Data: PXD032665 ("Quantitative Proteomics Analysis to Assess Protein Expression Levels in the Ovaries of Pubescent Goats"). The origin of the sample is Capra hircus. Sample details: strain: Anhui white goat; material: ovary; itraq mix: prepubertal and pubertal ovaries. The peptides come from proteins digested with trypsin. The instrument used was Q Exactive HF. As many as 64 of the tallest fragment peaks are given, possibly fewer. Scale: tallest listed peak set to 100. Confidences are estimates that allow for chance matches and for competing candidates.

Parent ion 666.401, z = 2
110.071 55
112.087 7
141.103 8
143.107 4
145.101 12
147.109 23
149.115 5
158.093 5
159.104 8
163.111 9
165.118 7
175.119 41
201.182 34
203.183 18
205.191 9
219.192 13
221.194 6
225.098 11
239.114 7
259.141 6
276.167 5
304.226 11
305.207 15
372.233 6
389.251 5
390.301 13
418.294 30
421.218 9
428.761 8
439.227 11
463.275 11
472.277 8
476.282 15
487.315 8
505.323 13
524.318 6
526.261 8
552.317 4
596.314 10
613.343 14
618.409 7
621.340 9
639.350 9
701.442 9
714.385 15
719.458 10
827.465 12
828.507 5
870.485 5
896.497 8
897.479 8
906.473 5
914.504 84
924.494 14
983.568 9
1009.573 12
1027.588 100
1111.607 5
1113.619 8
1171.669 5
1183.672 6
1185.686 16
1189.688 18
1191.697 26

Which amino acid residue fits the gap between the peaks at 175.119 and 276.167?
The gap comes to 101.048. The residue that fits is threonine (T), residue mass 101.048.

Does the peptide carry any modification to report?
Affirmative: an iTRAQ 8-plex tag on the N-terminus.

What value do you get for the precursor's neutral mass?
From (m/z − 1.00728) × 2 we get 1330.787 Da.

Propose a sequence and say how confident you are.
(itraq8)-ISLTHSLTR
Confidence: almost certain, 99%

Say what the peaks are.
- 110.071: Imm-H
- 112.087: Imm-R-NH3
- 158.093: y1-NH3+
- 175.119: y1+
- 225.098: HS internal
- 239.114: TH internal
- 259.141: y2-NH3+
- 276.167: y2+
- 389.251: y3+
- 390.301: a1+
- 418.294: b1+
- 428.761: b5++
- 439.227: SLTH internal
- 463.275: b6-H2O++
- 472.277: b6++
- 476.282: y4+
- 487.315: b2-H2O+
- 505.323: b2+
- 596.314: y5-NH3+
- 613.343: y5+
- 618.409: b3+
- 701.442: b4-H2O+
- 714.385: y6+
- 719.458: b4+
- 827.465: y7+
- 896.497: y8-H2O+
- 897.479: y8-NH3+
- 914.504: y8+

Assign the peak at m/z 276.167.
At m/z 276.167: y2+, corresponding to the last 2 residues (TR), charge 1+.